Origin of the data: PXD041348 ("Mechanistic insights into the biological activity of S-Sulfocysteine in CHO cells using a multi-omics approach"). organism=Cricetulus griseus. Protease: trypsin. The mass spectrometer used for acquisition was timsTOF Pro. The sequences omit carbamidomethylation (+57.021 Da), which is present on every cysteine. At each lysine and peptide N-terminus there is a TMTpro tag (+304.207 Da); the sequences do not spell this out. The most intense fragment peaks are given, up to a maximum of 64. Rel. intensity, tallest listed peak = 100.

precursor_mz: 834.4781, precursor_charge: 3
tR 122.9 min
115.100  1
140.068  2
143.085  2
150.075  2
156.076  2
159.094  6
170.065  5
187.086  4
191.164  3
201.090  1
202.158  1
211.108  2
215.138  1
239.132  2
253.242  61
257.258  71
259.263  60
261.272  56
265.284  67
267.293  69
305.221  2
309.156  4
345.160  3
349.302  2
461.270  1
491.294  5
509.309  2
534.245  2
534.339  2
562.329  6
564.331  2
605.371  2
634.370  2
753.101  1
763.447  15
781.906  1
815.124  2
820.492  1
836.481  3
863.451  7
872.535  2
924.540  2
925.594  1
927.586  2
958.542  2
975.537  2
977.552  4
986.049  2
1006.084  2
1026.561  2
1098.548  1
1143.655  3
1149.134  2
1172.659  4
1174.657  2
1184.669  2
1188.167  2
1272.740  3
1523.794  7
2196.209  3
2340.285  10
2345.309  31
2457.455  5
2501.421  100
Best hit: WAAETLPGVEEMKK (confidence 0.90)
Modifications: only the fixed ones; Calculated monoisotopic mass: 2500.4181 Da; Observed mass: 2500.412 Da; Order not shown by the fragments: A3-T5, P7-V9, E10-K14
Assigned peaks: y5 = 1272.740; y8²⁺ = 763.447; y13²⁺ = 1006.084; b1 = 491.294; b2 = 562.329; b5 = 863.451; b6-H2O = 958.542; a2 = 534.339; a3 = 605.371; precursor = 2501.421; W immonium = 159.094